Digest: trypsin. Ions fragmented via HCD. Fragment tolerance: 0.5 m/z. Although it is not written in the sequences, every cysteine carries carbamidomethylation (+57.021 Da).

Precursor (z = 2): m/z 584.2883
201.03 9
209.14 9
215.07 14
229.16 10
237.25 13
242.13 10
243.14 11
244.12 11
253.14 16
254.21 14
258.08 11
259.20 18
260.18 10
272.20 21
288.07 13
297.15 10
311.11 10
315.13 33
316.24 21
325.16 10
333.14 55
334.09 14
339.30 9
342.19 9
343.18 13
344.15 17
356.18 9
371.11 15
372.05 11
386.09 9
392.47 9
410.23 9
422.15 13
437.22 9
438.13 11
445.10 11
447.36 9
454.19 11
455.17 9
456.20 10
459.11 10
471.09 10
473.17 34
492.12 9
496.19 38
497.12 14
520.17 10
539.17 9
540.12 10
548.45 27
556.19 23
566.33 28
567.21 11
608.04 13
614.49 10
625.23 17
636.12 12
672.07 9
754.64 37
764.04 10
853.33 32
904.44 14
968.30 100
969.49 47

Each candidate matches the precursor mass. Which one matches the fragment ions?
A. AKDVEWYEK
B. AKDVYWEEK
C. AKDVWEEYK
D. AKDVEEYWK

Answer: D

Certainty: confident
What each peak is: 297.15 b3-H2O; 315.13 b3; 333.14 y2; 496.19 y3; 497.12 y3 isotope; 625.23 y4; 853.33 y6; 968.30 y7; 969.49 y7 isotope